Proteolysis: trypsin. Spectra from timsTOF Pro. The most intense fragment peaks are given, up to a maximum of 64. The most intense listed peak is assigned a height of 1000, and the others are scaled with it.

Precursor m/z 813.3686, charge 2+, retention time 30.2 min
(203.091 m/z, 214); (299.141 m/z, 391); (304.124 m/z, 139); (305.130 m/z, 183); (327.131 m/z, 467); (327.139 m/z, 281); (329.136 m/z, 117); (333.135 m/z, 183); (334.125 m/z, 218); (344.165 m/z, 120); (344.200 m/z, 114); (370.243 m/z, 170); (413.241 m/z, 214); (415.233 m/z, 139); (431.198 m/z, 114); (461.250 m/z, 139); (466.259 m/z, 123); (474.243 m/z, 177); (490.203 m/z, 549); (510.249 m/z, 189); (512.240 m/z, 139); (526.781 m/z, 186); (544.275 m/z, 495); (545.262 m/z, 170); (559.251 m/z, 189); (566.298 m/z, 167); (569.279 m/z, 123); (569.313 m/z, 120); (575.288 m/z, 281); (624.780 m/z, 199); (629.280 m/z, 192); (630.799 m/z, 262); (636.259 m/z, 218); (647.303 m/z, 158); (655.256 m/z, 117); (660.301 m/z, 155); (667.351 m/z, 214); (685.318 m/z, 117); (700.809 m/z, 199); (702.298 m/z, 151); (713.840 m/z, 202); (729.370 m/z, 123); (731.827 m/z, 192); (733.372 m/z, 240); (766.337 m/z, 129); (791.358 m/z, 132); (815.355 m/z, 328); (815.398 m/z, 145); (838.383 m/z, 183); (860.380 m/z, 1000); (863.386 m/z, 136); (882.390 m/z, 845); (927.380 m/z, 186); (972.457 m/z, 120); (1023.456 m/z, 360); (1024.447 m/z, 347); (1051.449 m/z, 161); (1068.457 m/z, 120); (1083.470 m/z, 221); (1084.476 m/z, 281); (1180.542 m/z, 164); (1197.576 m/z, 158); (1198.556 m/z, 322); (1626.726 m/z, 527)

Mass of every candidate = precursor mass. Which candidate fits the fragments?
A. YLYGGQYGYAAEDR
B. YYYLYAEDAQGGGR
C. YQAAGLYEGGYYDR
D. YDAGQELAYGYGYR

B, YYYLYAEDAQGGGR. Matching b and y ions: 1 for A, 6 for B, 1 for C and 2 for D.

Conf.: 99%
Annotation: 474.243 y5; 660.301 y7; 860.380 y9; 731.827 y13^2+; 327.131 b2; 766.337 b5; 299.141 a2